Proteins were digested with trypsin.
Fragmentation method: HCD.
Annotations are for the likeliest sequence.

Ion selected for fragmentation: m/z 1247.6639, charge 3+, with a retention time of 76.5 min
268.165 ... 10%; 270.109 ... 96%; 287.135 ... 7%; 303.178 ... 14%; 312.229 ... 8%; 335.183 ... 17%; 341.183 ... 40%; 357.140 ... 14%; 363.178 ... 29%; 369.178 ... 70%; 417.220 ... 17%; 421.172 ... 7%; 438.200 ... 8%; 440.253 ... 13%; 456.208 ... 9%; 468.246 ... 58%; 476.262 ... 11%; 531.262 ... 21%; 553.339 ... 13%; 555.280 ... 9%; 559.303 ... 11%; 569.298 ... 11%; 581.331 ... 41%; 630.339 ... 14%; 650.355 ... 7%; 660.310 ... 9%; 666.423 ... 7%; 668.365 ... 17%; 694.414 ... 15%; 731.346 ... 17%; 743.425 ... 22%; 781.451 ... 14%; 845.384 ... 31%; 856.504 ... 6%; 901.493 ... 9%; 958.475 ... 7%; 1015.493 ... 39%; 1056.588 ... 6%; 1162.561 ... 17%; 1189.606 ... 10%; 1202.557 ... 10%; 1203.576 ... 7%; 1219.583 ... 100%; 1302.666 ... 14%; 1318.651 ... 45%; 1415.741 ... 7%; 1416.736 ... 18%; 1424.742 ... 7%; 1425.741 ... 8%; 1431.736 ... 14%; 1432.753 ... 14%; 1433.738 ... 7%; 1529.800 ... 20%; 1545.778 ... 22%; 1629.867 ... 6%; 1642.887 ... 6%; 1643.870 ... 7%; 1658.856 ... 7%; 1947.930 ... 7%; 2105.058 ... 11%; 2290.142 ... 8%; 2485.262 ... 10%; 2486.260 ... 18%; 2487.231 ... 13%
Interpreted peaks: y11 (1219.583) | internal-PGD (270.109) | internal-PGDV (369.178) | internal-PGDVV (468.246) | y12 (1318.651) | internal-PGDVVI (581.331) | y9 (1015.493) | y7 (845.384) | internal-PAGH (363.178) | y14 (1545.778) | y4 (531.262) | y24 M+1 (2486.260) | y10 (1162.561) | y6 (731.346) | y3 (417.220) | b7 (668.365) | internal-SPGD (357.140) | y13 (1431.736) | y25-H2O²⁺ (1302.666) | y2 (303.178) | b8 (781.451) | b6 (569.298) | y20 (2105.058) | internal-PAGHPV (559.303) | internal-PVA (268.165) | y11-NH3 (1202.557) | y24 (2485.262) | y5 (660.310) | internal-VVI (312.229) | y8 (958.475) | y15 (1658.856) | b7-H2O (650.355) | y28-NH3²⁺ (1415.741)
Putative peptide: LSPGDVVIIPAGHPVAISASSNLNLVGFGINAENNQR, probability 0.99
Chemical formula: C164H266N48O52 | Calculated monoisotopic mass: 3739.9646 Da | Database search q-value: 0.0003 | Measured neutral mass: 3739.970 Da | Order not shown by the fragments: L1-V6, I9-H13, P14-I17, S18-N22, Q36-R37